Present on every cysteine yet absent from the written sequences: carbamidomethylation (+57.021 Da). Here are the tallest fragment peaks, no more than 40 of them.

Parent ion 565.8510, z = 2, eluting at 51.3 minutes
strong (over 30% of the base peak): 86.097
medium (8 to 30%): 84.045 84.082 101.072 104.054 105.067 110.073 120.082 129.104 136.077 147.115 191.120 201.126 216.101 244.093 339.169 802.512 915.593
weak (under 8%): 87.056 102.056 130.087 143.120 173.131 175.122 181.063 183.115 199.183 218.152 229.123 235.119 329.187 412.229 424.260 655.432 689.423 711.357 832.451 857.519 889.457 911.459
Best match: SQIISLQTLK (likely, 70%); else SLAGAELKTLK (unlikely, 10%)
More than one sequence is compatible with the scan.
Measured neutral mass: 1129.687 Da
Matched peaks (best match): 147.12 is y1, 689.42 is y6, 802.51 is y7, 915.59 is y8, 216.10 is b2, 329.19 is b3, 129.10 is y1-H2O, 130.09 is y1-NH3, 424.26 is b4-H2O, 173.13 is int IS-CO, 183.12 is int IS-H2O, 201.13 is int IS, 84.05 is Q-NH3 immonium, 84.08 is K-NH3 immonium, 86.10 is L/I immonium, 101.07 is Q immonium

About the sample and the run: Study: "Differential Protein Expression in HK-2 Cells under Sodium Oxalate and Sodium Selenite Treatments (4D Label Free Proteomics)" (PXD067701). The origin of the sample is Homo sapiens. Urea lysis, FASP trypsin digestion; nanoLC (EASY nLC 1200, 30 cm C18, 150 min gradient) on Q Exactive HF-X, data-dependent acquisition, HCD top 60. Sample details: strain: HK-2; material: cells. The proteins underwent trypsin digestion. Acquired with HCD fragmentation.